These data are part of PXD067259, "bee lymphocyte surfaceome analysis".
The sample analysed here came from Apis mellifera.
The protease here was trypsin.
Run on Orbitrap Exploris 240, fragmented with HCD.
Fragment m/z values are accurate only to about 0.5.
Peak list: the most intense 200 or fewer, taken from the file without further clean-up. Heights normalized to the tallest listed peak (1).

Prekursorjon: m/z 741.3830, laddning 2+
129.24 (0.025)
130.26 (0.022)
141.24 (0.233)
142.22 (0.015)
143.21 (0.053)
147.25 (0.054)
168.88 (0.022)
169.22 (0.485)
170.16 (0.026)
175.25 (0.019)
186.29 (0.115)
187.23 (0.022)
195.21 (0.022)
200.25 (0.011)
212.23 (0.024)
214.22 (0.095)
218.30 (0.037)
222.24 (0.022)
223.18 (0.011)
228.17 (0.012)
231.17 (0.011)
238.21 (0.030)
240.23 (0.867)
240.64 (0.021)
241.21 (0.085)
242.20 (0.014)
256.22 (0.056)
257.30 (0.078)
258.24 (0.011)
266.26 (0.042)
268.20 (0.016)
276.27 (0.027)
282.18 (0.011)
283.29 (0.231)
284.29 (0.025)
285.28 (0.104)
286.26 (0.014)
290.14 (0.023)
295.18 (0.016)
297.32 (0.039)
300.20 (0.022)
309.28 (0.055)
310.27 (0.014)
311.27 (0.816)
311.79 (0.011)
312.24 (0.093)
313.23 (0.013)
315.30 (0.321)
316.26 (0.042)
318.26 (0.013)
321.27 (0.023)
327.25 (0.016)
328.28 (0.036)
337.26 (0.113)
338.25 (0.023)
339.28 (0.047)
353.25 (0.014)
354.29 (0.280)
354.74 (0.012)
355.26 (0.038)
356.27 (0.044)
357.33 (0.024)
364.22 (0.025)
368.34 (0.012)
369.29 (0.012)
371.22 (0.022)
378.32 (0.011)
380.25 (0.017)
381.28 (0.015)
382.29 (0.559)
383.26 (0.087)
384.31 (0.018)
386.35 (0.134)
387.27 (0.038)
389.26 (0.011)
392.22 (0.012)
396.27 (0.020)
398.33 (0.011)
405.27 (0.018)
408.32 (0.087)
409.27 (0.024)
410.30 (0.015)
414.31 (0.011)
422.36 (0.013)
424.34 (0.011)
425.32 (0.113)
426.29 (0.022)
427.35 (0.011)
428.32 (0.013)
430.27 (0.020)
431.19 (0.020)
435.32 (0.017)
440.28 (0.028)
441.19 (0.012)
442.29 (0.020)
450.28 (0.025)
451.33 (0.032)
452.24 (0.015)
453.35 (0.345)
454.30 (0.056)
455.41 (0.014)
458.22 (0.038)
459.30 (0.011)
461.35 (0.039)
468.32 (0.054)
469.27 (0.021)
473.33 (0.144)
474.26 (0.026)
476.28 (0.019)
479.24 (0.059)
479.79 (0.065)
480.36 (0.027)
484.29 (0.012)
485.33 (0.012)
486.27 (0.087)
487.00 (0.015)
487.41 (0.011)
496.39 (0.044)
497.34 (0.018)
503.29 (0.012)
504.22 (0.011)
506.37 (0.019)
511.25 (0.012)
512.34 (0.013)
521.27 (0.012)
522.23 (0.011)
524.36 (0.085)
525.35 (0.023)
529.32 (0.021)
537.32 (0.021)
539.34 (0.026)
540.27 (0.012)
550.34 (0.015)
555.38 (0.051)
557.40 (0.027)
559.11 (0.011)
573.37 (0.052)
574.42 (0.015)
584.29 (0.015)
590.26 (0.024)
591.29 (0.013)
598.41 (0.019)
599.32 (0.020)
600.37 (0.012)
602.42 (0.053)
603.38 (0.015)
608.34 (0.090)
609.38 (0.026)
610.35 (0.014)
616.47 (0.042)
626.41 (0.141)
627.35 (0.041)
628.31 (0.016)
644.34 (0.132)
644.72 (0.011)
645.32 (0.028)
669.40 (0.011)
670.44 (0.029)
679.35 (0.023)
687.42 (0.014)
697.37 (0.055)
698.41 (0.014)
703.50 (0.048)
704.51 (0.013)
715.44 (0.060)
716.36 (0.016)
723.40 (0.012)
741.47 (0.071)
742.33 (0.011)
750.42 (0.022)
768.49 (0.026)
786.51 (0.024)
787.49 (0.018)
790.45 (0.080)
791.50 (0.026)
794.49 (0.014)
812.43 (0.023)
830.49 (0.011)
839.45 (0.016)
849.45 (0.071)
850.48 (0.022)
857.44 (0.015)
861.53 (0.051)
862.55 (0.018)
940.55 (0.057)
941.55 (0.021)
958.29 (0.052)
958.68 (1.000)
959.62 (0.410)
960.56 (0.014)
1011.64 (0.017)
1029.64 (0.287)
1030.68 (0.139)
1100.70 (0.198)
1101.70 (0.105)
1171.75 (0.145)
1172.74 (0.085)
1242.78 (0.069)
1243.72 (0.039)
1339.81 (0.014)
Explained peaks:
129.24 → y1-H2O
143.21 → b2
147.25 → y1
212.23 → a3
218.30 → y2
222.24 → b3-H2O
240.23 → b3
283.29 → a4
297.32 → y3-H2O
311.27 → b4
315.30 → y3
354.29 → a5
364.22 → b5-H2O
382.29 → b5
383.26 → b5 isotope
386.35 → y4
387.27 → y4 isotope
425.32 → a6
453.35 → b6
454.30 → b6 isotope
473.33 → y5
474.26 → y5 isotope
496.39 → a7
524.36 → b7
525.35 → b7 isotope
602.42 → y6
703.50 → y7
704.51 → y7 isotope
790.45 → y8
791.50 → y8 isotope
861.53 → y9
940.55 → y10-H2O
958.68 → y10
959.62 → y10 isotope
1029.64 → y11
1030.68 → y11 isotope
1100.70 → y12
1101.70 → y12 isotope
1171.75 → y13
1172.74 → y13 isotope
1242.78 → y14
1243.72 → y14 isotope
Sequence: AAPAAAAPASTESAPAK
Confidence: near certain
Explained intensity: 59% | Source protein: Large ribosomal subunit protein P1 (406120, A0A7M6USA7) | Species: Apis mellifera | Termini: one end was not made by the enzyme | Residues whose order the peaks leave open: none